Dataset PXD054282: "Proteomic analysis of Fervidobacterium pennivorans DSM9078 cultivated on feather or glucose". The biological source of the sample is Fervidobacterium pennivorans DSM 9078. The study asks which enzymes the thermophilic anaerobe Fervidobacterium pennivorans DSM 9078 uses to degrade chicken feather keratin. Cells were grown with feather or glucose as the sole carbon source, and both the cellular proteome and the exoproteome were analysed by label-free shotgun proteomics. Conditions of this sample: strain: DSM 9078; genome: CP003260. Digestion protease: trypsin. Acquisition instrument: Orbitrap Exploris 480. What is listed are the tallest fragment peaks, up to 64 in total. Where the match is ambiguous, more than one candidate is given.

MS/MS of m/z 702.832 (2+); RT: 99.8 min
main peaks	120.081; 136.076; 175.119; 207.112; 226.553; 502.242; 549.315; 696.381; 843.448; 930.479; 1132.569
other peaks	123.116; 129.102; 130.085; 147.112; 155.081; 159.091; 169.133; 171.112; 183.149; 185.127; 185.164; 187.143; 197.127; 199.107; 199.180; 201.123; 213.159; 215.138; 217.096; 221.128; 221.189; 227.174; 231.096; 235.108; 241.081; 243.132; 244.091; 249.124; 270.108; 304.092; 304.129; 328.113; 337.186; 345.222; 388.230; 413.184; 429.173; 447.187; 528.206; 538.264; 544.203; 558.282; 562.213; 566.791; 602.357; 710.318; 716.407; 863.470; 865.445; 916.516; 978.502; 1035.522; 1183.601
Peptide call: [Gln->pyro-Glu]-QESFSFFGFGIR
Match confidence: 99%
Alternatives: none in contention
Monoisotopic mass: 1403.6510 Da
Intensity explained: 38%
Backbone bonds with an ion: 8 of 11
Measured neutral mass: 1403.649 Da
Order not shown by the fragments: Q1-E2, G8-F9, G10-I11
Fragment annotation:
* 120.081 = immonium F
* 175.119 = y1
* 241.081 = b2
* 328.113 = b3
* 345.222 = y3
* 544.203 = b5-H2O
* 549.315 = y5
* 562.213 = b5
* 696.381 = y6
* 843.448 = y7
* 930.479 = y8